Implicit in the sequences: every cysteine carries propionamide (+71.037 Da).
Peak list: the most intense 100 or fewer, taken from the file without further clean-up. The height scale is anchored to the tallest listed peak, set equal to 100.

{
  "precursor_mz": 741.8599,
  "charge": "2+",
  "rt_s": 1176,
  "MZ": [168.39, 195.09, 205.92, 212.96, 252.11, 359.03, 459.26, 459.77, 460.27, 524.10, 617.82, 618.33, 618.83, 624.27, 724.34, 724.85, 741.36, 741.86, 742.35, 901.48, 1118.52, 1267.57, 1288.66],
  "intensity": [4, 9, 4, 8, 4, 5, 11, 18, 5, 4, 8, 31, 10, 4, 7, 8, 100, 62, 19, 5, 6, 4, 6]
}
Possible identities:
1. GHGLACEGQPVTSR: 0.60
Marked peaks: 1118.52 [y(10)+] | 1288.66 [y(12)+] | 195.09 [b(2)+] | 252.11 [b(3)+] | 741.86 [precursor++]

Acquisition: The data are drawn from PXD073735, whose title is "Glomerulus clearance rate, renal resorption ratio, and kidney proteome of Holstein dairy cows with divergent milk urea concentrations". Material from Bos taurus was analysed. Experimental condition: strain: German Holstein; material: kidney cortex and medulla; medium: total mixed ration, 15% crude protein. Proteins were proteolysed with trypsin. Which instrument? Q Exactive HF.